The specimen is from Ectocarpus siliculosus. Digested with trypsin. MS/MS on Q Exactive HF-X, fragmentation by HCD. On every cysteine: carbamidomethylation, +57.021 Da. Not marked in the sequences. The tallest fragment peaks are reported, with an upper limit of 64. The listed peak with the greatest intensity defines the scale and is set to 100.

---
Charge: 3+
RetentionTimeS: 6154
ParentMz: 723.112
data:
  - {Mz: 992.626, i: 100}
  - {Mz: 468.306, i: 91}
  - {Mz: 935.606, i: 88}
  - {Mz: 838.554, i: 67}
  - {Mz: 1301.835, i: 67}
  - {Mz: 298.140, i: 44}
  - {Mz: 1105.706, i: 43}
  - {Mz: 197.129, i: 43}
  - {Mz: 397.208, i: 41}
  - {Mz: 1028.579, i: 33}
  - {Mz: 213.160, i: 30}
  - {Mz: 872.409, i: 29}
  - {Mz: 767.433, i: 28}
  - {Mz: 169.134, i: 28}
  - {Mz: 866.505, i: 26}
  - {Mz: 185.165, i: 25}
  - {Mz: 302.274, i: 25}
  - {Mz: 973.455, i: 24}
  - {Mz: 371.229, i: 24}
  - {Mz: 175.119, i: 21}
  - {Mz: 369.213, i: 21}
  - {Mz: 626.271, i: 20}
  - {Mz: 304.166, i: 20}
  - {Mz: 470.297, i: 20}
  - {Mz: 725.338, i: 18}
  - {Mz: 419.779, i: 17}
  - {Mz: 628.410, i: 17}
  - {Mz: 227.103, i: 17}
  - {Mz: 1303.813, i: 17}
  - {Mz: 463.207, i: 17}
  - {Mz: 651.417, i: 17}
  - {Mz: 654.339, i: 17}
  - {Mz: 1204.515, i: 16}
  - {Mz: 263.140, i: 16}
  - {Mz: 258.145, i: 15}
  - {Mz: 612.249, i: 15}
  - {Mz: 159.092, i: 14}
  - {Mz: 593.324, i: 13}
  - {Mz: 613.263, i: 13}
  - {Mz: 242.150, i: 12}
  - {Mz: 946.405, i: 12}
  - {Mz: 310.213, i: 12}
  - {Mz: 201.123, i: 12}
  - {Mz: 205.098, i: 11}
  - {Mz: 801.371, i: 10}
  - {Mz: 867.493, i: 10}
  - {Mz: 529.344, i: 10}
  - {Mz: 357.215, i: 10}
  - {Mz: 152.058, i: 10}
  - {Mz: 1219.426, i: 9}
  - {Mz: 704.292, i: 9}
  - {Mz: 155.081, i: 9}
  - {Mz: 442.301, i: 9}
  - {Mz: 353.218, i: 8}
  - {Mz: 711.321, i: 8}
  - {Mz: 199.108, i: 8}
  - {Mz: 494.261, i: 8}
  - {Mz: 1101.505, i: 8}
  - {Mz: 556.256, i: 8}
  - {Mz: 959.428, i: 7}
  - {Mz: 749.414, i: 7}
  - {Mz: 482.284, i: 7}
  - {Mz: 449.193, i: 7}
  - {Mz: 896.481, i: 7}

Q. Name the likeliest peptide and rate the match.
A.
#1 IVTGVPEAVPVIGPPIVQLLR 0.99

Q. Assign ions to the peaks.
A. y1 175.119; y4 529.344; y5 628.410; y7 838.554; y7++ 419.779; y8 935.606; y8++ 468.306; y9 992.626; y10 1105.706; y12 1301.835; y12++ 651.417; b2 213.160; b4 371.229; b5 470.297; b8 767.433; b9 866.505; b4-H2O 353.218; b8-H2O 749.414; a2 185.165; a5 442.301; int. GP 155.081; int. VP-CO 169.134; int. VP 197.129; int. PE-CO 199.108; int. VT 201.123; int. PE 227.103; int. QL 242.150; int. VTG 258.145; int. PEA 298.140; int. PVI 310.213; int. VTGV 357.215; int. VPEA 397.208; int. PEAVP 494.261

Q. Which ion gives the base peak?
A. At m/z 992.626 the ion is y9, which denotes the last 9 residues (GPPIVQLLR), charge 1+.

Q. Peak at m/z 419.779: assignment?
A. The ion at m/z 419.779 is y7++, corresponding to the last 7 residues (PIVQLLR), charge 2+.